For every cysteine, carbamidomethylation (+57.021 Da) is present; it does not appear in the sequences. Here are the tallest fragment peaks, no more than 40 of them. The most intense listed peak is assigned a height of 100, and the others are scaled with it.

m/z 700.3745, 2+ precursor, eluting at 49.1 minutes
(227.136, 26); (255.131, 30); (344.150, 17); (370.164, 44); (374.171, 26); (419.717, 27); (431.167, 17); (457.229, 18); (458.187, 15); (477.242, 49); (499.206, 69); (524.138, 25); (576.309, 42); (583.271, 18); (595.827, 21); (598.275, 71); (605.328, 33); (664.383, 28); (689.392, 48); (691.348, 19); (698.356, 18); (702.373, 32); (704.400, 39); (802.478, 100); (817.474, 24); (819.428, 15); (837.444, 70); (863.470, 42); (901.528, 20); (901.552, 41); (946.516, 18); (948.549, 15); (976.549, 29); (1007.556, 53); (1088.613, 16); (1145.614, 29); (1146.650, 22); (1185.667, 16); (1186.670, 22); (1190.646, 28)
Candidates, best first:
  (+26.02)-DIDEVILVGGSTR, probability 90%
Modifications: an acetaldehyde adduct on the N-terminus
Calculated monoisotopic mass: 1398.7355 Da
Matched intensity: 44%
Cleavages seen: 7 of 12
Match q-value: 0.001
Order not fixed by the main ion series: D1-I2, G9-R13
Assignments: 227.136 -> a2 | 255.131 -> b2 | 370.164 -> b3 | 457.229 -> IDEV internal | 477.242 -> y5 | 499.206 -> b4 | 576.309 -> y6 | 598.275 -> b5 | 689.392 -> y7 | 802.478 -> y8 | 901.552 -> y9 | 1145.614 -> y11

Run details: organism=Arabidopsis thaliana. Conditions of this sample: extract: IgG bead affinity purification, in-gel tryptic digest. The enzyme used for digestion was trypsin. Note that the instrument was maXis.